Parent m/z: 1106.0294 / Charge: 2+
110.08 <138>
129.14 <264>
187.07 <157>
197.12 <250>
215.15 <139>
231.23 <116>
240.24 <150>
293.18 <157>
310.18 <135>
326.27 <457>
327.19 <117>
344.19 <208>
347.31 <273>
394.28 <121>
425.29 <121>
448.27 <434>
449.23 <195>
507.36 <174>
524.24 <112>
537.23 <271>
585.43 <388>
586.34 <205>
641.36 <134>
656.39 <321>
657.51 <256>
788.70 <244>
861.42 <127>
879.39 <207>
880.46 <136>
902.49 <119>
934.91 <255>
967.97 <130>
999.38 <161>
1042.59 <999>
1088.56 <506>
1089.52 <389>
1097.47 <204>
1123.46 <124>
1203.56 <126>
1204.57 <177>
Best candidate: ITEYEKDEN(+0.98)GEFVAHTSLK
Match confidence: 99%
Theoretical neutral mass: 2210.0379 Da
Error: +2.9 ppm
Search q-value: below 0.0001
Observed mass: 2210.044 Da
Residues the ladder does not order: I1-T2, K6-D7, G10-E11, F12-V13, S17-K19
Interpreted peaks: 110.08 is immonium H, 129.14 is y1-H2O, 187.07 is a2, 197.12 is b2-H2O, 215.15 is b2, 326.27 is b3-H2O, 344.19 is b3, 347.31 is y3, 448.27 is y4, 507.36 is b4, 585.43 is y5, 656.39 is y6, 788.70 is y14++, 861.42 is b7-H2O, 879.39 is b7, 880.46 is b7 isotope, 902.49 is y8, 934.91 is y16++, 1088.56 is y10, 1089.52 is y10 isotope, 1123.46 is b9, 1203.56 is y11

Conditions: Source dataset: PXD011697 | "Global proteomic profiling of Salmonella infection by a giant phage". Derived from Salmonella phage SPN3US. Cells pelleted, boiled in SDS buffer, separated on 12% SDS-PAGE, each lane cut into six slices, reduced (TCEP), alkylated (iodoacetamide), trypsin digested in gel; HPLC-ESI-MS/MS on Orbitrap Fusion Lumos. Sample details: material: cells; medium: M9CA medium with glucose. The sample was digested using trypsin. The experiment used Orbitrap Fusion Lumos as its mass spectrometer. Low-resolution MS/MS; allow 0.5 m/z on fragment masses.